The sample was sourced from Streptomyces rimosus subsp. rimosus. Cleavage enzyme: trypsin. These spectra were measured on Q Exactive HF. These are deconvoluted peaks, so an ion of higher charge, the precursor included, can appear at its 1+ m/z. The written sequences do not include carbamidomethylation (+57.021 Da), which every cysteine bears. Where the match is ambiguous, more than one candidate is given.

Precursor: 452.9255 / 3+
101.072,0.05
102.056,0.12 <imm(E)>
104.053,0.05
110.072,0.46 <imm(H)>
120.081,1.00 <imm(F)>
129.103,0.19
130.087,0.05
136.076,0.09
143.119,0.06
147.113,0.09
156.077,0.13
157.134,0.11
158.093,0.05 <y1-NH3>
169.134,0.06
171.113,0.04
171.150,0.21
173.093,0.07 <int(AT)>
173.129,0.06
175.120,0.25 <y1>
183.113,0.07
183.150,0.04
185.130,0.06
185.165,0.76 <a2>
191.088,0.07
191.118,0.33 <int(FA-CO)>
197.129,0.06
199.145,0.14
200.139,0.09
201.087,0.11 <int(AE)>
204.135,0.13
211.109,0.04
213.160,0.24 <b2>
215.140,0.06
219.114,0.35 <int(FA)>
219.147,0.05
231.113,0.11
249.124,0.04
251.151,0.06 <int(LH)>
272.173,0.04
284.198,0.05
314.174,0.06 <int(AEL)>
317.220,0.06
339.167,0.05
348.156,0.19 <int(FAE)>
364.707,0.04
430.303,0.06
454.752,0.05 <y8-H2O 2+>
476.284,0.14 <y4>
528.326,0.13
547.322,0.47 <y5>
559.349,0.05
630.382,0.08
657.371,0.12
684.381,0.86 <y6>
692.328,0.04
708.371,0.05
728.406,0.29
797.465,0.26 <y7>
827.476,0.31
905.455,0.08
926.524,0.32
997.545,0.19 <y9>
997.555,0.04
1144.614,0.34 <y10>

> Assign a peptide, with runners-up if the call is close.
LVFAELHATTVR
Confidence: 99%

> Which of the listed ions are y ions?
y1, y4, y5, y6, y7, y9 and y10.

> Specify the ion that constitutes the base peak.
The peak at m/z 120.081 is imm(F): the immonium ion of phenylalanine.

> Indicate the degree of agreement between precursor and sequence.
Using the theoretical m/z of 452.9260, one obtains an error of -1.1 ppm.